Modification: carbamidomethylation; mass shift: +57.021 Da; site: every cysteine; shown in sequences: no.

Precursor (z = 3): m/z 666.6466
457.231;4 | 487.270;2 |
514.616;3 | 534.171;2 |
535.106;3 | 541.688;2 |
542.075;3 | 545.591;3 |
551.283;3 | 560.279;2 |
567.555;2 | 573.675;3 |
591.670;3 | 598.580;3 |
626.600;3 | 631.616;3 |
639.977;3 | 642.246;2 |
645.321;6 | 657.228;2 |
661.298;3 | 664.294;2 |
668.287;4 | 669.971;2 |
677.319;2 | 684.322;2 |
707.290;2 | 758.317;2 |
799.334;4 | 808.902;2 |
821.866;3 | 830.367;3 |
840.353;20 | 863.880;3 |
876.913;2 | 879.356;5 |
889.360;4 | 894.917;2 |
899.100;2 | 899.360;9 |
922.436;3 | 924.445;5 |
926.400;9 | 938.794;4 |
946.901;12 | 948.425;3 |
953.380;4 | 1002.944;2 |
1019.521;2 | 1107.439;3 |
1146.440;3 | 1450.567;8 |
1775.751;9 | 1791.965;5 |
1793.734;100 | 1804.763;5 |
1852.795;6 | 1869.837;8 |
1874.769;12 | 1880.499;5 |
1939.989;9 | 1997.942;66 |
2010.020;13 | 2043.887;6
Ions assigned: y15+ (1869.837), b15++ (926.400), y15-NH3+ (1852.795)
Interpretation: KLDFIDSEEYM[Oxidation]HQAQK - low, 60%
Precursor neutral mass: 1996.918 Da

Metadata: The sample was obtained from Flavobacterium johnsoniae. enzyme=trypsin. The mass spectrometer used for acquisition was timsTOF Pro.